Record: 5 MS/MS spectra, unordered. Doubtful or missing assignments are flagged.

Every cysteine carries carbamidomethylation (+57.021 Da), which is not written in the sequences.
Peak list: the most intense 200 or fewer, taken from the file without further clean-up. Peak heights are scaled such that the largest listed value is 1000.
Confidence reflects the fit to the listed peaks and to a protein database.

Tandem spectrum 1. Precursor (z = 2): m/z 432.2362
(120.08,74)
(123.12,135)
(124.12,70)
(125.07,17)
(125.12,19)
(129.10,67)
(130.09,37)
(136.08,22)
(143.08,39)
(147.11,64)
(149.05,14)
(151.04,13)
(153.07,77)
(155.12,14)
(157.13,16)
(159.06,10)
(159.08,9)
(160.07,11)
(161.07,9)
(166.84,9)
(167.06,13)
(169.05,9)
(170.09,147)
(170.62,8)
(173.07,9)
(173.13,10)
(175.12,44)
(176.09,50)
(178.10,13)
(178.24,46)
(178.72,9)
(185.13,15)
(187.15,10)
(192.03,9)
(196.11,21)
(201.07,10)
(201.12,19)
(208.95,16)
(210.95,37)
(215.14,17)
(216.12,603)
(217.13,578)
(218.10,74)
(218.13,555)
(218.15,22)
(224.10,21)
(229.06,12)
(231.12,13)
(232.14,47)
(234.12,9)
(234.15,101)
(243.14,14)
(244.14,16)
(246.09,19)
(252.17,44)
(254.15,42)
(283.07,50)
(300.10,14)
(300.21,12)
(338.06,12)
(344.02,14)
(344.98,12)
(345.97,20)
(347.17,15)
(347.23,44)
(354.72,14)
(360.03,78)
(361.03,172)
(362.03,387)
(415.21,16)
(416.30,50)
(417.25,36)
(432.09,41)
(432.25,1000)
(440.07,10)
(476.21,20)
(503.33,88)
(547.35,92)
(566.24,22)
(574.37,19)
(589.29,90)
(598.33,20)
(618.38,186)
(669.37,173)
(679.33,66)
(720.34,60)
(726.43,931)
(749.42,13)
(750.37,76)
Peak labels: 147.11 y1, 234.15 y2, 347.23 y3, 547.35 y5, 618.38 y6, 749.42 y7, 246.09 b2, 129.10 y1-18, 130.09 y1-17, 229.06 b2-17, 300.10 b3-17, 218.10 a2
Hits:
1) NMASLLSK (85%)
Modified residues: none; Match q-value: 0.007; Order taken from the database: S4-L5

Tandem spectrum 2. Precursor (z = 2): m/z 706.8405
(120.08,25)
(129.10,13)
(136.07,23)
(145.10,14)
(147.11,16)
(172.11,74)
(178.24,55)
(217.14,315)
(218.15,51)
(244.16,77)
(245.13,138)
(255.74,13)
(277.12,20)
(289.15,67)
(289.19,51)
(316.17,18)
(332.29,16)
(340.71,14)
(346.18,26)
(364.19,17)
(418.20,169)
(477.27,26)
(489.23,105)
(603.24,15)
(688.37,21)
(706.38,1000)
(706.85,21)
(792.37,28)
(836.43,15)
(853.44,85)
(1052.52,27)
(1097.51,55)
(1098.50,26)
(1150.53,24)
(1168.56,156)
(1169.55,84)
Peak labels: none made
Hits: unidentified

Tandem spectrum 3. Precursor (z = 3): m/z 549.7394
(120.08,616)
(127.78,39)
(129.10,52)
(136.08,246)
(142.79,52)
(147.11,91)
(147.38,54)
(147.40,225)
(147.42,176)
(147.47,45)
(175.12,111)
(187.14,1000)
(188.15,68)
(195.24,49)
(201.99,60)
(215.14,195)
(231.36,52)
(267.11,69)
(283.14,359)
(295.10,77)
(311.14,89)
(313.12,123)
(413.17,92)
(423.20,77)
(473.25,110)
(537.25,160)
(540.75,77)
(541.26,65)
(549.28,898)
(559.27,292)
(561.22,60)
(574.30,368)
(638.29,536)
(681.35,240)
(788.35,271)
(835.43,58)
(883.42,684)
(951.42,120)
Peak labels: none made
Hits: no reliable match

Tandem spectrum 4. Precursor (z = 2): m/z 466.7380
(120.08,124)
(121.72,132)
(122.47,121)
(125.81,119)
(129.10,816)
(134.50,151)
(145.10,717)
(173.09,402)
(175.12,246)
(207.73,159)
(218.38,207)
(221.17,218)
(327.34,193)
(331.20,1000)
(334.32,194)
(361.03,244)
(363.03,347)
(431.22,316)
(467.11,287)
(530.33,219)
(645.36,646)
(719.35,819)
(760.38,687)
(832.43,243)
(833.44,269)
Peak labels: none made
Hits: unknown

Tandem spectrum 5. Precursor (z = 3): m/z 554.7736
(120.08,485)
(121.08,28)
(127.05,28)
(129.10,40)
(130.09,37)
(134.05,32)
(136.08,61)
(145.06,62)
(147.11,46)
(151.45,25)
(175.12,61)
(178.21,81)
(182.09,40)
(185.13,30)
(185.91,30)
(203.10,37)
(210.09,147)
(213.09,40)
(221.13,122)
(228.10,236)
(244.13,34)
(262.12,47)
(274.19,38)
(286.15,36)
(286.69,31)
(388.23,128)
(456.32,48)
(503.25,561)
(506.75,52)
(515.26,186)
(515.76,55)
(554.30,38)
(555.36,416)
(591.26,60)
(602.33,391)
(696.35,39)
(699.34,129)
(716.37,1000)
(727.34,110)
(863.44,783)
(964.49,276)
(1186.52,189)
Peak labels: none made
Hits: not identified

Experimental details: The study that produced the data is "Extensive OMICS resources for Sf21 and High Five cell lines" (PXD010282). Species in the dataset: Spodoptera frugiperda and Trichoplusia ni. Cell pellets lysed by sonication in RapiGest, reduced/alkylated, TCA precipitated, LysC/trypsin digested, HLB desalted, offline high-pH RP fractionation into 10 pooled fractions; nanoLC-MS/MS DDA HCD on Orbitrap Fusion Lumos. The peptides result from digestion with trypsin. Processing: isotope clusters collapsed and converted to charge 1; other peaks left as measured.